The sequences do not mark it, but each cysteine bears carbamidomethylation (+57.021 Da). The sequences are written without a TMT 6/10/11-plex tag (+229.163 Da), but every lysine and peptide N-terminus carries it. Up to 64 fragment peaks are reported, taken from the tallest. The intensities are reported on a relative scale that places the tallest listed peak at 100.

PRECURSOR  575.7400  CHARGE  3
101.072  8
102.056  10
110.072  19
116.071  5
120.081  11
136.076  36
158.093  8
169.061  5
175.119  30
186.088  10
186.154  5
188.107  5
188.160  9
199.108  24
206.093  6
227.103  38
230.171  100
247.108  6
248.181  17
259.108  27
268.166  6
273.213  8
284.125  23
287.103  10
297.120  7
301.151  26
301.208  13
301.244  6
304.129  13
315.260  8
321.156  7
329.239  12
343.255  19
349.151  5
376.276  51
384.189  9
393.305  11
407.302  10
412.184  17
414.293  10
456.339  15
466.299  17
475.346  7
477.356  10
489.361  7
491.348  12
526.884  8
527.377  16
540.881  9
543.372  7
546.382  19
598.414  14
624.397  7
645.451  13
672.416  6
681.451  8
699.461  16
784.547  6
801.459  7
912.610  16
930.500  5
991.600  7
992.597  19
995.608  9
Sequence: LLKPAVVGIK
Reliability: 99%
Formula: C74[13C]12H152N15[15N]3O17; Precursor error: +4.9 ppm; Taxon: Mus musculus; Residues whose order the peaks leave open: P4-A5
Peak annotations:
| m/z | ion |
|---|---|
| 230.171 | whole tag |
| 315.260 | a1 |
| 343.255 | b1 |
| 376.276 | y1 |
| 407.302 | b3^2 |
| 456.339 | b2 |
| 489.361 | y2 |
| 491.348 | b5^2 |
| 540.881 | b6^2 |
| 546.382 | y3 |
| 645.451 | y4 |
| 912.610 | y7 |

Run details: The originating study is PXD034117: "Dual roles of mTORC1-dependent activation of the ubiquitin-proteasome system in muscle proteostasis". The analysed material came from Mus musculus. Conditions of this sample: material: skeletal muscle. The protein sample was treated with trypsin for digestion. The spectra were recorded on Q Exactive HF.